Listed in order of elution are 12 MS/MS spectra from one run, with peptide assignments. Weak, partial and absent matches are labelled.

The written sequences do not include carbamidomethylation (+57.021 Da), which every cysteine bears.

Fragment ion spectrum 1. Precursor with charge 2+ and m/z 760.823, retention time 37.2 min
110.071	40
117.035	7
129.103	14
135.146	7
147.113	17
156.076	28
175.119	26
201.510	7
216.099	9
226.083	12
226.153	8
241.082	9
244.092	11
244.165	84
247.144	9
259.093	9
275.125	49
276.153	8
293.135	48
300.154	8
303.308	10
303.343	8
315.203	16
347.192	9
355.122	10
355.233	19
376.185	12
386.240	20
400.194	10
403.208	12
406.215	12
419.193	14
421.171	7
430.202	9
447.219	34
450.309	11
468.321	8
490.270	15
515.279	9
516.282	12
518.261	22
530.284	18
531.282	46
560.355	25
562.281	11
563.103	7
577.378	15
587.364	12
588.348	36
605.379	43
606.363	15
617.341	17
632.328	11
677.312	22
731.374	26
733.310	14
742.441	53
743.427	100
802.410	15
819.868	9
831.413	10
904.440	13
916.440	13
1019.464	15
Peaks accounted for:
ion	m/z
y1	147.113
y2	276.153
y3	347.192
y5	562.281
y6	677.312
y8	904.440
y9	1019.464
b2	259.093
y1-H2O	129.103
b2-H2O	241.082
b3-H2O	355.122
Top hit: EENEDNLDSQAEK
Reliability: 90%
Modifications: none; Formula: C59H93N17O30; Bond coverage: 8 of 12

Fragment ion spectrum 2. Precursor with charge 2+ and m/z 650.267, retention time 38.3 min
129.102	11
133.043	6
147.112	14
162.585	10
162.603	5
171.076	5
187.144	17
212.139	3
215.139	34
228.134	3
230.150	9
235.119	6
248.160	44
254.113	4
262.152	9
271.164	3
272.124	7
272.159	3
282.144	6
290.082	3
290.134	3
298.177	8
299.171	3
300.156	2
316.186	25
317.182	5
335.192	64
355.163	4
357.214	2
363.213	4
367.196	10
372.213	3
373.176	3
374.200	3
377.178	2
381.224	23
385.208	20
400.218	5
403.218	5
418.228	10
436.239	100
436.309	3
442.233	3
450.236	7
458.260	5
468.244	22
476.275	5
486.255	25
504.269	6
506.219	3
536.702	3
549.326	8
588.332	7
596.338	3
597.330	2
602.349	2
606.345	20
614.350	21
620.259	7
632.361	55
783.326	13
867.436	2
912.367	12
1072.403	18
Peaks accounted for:
ion	m/z
y2	262.152
y3	377.178
y4	506.219
y5	620.259
y6	783.326
y7	912.367
y8	1072.403
y8++	536.702
b3	228.134
immonium C(cam)	133.043
Top hit: AGVCEYNEDSR
Reliability: 90%
Modifications: only the fixed ones; Formula: C51H78N16O22S; Bond coverage: 7 of 10

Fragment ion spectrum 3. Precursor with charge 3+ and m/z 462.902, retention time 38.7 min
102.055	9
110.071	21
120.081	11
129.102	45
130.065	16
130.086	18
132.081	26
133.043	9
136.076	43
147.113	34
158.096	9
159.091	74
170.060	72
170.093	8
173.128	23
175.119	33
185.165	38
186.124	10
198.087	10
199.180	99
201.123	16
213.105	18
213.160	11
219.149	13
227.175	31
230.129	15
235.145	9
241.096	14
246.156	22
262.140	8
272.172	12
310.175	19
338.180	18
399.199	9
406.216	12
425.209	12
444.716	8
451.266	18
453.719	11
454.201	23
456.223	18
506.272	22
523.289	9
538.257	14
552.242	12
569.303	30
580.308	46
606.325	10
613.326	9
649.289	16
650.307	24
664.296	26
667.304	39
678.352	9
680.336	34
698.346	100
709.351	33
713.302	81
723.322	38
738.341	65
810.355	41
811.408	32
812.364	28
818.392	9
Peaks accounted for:
ion	m/z
y1	147.113
y3	406.216
y5	664.296
b5	523.289
y1-H2O	129.102
y1-NH3	130.086
b6-H2O	606.325
immonium E	102.055
immonium C(cam)	133.043
Top hit: KEPPATVEECVK
Reliability: 90%
Modifications: only the fixed ones; Formula: C59H99N15O21S; Bond coverage: 4 of 11

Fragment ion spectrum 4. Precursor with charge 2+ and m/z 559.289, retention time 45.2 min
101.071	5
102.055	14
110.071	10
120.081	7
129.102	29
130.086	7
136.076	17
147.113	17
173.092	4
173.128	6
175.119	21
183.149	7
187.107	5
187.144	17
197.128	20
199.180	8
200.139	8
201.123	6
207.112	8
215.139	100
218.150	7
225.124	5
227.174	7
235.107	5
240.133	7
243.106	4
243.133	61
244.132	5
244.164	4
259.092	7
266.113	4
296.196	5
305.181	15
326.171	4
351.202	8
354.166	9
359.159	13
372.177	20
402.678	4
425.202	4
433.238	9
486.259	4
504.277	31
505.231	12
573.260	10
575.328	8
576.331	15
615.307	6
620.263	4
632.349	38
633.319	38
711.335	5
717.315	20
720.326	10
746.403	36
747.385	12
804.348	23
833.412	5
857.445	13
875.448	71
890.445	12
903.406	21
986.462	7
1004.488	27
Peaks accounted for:
ion	m/z
y1	147.113
y2	218.150
y3	305.181
y4	433.238
y5	504.277
y6	633.319
y7	746.403
y8	875.448
y9	1004.488
b2	243.133
b3	372.177
y1-H2O	129.102
y1-NH3	130.086
y2-H2O	200.139
y2-NH3	201.123
y5-NH3++	244.132
y6-H2O	615.307
b2-H2O	225.124
b3-H2O	354.166
a2	215.139
int(EE)	259.092
immonium Q	101.071
immonium E	102.055
Top hit: LEELEAQSAK
Reliability: 99%
Modifications: none; Formula: C47H80N12O19; Bond coverage: 9 of 9

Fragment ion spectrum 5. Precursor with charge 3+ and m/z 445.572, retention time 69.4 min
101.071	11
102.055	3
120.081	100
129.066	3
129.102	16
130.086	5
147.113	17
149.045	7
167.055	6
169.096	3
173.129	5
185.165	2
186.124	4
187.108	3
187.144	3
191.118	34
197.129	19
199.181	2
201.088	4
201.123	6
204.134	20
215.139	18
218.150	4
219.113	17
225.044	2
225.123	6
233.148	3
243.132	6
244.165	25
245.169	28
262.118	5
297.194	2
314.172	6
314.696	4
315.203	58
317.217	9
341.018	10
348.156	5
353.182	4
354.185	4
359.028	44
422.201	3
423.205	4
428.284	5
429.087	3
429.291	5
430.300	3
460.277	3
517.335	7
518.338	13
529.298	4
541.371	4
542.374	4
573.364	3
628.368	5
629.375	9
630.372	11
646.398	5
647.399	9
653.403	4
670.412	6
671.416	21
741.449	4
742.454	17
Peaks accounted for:
ion	m/z
y1	147.113
y4	460.277
y5	573.364
y1-H2O	129.102
y1-NH3	130.086
immonium Q	101.071
immonium E	102.055
immonium F	120.081
Top hit: KENDQFLEALK
Reliability: 60%
Competing matches: anything else, 40%

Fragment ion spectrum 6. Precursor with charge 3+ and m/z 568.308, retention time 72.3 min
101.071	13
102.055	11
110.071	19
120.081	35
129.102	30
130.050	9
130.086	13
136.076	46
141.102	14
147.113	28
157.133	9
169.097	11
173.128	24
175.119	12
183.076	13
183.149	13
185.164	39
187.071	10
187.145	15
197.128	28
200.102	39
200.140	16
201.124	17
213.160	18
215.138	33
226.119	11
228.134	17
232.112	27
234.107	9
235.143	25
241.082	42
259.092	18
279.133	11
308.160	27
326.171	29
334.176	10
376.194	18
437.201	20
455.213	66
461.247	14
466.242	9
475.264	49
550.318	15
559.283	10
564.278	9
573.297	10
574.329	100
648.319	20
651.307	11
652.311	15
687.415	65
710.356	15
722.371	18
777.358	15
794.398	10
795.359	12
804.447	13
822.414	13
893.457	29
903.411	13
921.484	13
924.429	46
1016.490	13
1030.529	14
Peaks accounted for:
ion	m/z
y1	175.119
y3	376.194
y4	475.264
y5	574.329
y6	687.415
b2	200.102
b10	903.411
b11	1016.490
b2-NH3	183.076
immonium Q	101.071
Top hit: AQLTSSSGGNIIVVSNR
Reliability: 90%
Modifications: none; Formula: C70H123N23O26; Bond coverage: 7 of 16

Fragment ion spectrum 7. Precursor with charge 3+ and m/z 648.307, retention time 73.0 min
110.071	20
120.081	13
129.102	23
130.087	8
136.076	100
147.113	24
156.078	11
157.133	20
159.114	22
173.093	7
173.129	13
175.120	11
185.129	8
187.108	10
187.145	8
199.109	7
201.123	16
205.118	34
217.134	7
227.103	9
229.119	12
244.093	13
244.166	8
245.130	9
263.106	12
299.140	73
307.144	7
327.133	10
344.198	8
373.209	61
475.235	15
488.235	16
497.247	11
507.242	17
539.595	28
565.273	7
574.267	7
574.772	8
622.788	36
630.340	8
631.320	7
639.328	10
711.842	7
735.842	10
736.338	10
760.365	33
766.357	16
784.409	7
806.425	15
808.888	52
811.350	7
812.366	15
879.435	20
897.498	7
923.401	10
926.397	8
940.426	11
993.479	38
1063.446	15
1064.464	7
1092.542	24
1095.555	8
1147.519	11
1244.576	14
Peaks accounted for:
ion	m/z
y1	147.113
y3	373.209
y3++	187.108
y4	488.235
y7	811.350
y8	926.397
y9	1063.446
y12++	711.842
y13++	760.365
y13+++	507.242
y14++	808.888
y14+++	539.595
b2	327.133
y1-H2O	129.102
y1-NH3	130.087
a2	299.140
int(PE-CO)	199.109
int(PF-CO)	217.134
int(PE)	227.103
int(PF)	245.130
int(PFV)	344.198
immonium H	110.071
immonium F	120.081
immonium Y	136.076
Top hit: YYPPFVLHDAHDDPEK
Reliability: 99%
Modifications: none; Formula: C91H123N21O27; Bond coverage: 9 of 15

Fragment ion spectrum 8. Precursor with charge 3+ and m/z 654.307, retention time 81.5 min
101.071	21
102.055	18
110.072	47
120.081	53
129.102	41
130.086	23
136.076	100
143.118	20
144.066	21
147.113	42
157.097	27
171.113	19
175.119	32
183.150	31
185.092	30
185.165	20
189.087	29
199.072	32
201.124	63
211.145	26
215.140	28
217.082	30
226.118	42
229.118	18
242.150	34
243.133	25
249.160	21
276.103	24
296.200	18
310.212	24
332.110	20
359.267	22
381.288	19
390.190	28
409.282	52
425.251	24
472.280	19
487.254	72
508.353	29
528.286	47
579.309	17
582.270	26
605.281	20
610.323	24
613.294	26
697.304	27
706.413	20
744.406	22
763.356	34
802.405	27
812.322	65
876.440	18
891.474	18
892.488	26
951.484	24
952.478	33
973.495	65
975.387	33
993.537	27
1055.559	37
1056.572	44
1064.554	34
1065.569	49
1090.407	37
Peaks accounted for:
ion	m/z
y1	147.113
y7	763.356
y8	876.440
y9	973.495
y9++	487.254
b2	229.118
y1-H2O	129.102
y1-NH3	130.086
a2	201.124
immonium Q	101.071
immonium E	102.055
Top hit: DIEEEGDSIPLEQSTNGK
Reliability: 90%
Modifications: none; Formula: C80H129N21O36; Bond coverage: 5 of 17

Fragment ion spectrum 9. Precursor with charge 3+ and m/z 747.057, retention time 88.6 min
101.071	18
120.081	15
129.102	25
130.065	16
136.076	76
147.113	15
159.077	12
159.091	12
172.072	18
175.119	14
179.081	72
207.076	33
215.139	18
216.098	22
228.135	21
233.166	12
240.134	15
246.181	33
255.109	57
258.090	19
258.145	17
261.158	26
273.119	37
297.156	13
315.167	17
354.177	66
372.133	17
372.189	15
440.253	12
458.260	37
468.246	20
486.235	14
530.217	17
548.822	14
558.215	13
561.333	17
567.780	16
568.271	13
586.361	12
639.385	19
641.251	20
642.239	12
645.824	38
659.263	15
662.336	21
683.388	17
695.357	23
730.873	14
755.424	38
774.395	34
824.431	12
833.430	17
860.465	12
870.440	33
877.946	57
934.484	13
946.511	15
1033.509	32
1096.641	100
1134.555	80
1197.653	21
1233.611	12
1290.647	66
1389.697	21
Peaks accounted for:
ion	m/z
y1	147.113
y2	246.181
y4	458.260
y5	586.361
y11	1096.641
y11++	548.822
y16++	877.946
y17++	934.484
b2	172.072
b3	273.119
b4	372.189
y1-H2O	129.102
y4-H2O	440.253
y13-H2O++	683.388
b3-H2O	255.109
b4-H2O	354.177
b5-NH3	468.246
int(GTV-H2O)	240.134
int(GTV)	258.145
int(PGAA)	297.156
int(PCN)	372.133
int(PCNW)	558.215
int(PCNWT)	659.263
immonium W	159.091
Top hit: NGTVLPCNWTPGAATIKPDVK
Reliability: 90%
Modifications: only the fixed ones; Formula: C99H159N27O30S; Bond coverage: 9 of 20

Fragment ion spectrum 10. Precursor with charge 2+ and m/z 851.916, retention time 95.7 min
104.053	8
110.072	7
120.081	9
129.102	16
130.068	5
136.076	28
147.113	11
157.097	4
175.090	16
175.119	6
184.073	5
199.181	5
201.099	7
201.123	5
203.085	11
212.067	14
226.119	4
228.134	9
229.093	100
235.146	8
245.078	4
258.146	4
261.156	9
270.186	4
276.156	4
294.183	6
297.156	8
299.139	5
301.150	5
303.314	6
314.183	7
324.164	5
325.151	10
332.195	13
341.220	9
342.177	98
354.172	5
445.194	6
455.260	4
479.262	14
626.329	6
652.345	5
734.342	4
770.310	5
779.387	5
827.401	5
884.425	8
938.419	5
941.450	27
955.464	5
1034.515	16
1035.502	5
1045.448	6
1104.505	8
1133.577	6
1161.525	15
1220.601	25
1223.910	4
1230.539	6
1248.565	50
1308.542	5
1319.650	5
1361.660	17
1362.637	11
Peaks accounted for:
ion	m/z
y1	147.113
y2	261.156
y3	332.195
y4	479.262
y5	626.329
y7	827.401
y8	884.425
y9	941.450
y10	1104.505
y11	1161.525
y12	1248.565
y13	1361.660
b2	229.093
b3	342.177
b4	455.260
y1-H2O	129.102
b2-NH3	212.067
b3-H2O	324.164
b3-NH3	325.151
a2	201.099
a3	314.183
int(IS)	201.123
int(NL)	228.134
int(ISG)	258.146
int(NLI)	341.220
immonium F	120.081
immonium Y	136.076
Top hit: NNLISGYGGSNFFANK
Reliability: 99%
Modifications: none; Formula: C76H111N21O24; Bond coverage: 13 of 15

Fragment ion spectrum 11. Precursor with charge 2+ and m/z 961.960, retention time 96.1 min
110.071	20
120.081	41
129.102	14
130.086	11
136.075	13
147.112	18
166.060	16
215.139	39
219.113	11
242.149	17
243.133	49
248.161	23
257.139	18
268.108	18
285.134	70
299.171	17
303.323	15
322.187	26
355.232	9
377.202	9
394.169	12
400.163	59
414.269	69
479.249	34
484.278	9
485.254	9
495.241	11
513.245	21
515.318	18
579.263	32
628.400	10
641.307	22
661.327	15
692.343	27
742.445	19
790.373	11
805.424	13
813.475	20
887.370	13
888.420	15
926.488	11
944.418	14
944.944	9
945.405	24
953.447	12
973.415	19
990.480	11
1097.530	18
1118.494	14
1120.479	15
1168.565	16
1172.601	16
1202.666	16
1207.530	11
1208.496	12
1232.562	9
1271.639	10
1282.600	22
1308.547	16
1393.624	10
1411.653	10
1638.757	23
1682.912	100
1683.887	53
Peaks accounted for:
ion	m/z
y1	147.112
y2	248.161
y3	377.202
y5	579.263
y6	692.343
y7	805.424
y9	1097.530
y10	1168.565
y11	1282.600
y14	1638.757
y15++	888.420
b2	285.134
b3	400.163
b4	513.245
b5	641.307
b9	1118.494
y1-H2O	129.102
y1-NH3	130.086
y12-NH3	1393.624
b4-H2O	495.241
a2	257.139
parent-NH3++	953.447
immonium H	110.071
immonium F	120.081
immonium Y	136.075
Top hit: FHDLQNAYEILSDETK
Reliability: 99%
Modifications: none; Formula: C85H127N21O30; Bond coverage: 13 of 15

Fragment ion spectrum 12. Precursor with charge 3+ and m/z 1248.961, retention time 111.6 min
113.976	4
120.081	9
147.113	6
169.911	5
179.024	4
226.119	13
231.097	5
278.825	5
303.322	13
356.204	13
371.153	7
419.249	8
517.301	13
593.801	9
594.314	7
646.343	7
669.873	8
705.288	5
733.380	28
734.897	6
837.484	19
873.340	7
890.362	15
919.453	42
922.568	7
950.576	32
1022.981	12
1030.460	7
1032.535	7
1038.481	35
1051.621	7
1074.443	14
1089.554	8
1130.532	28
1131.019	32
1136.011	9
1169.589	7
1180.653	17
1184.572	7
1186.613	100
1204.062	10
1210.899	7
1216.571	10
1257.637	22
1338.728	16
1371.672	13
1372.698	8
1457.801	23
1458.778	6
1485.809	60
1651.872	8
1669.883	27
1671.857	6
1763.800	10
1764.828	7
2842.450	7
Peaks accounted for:
ion	m/z
y1	147.113
y4	517.301
y5	646.343
y6	733.380
y7	919.453
y8	1032.535
y9	1089.554
y10	1186.613
y10++	593.801
y11	1257.637
y12	1371.672
y16	1763.800
y19++	1038.481
y21++	1130.532
y22++	1204.062
b3	356.204
b8	837.484
b8++	419.249
b9	950.576
b10	1051.621
b11	1180.653
b13	1338.728
b13++	669.873
b14	1485.809
b16	1669.883
y10-NH3	1169.589
b14-NH3++	734.897
b16-H2O	1651.872
a14	1457.801
int(PQ)	226.119
int(TE)	231.097
immonium F	120.081
Top hit: AQRPGTLIITEGTFPSPQSGGYDNAPGIWSEEQIK
Reliability: 99%
Modifications: none; Formula: C166H254N44O55; Bond coverage: 19 of 34

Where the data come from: Digestion of the proteins employed trypsin. Fragmentation by HCD.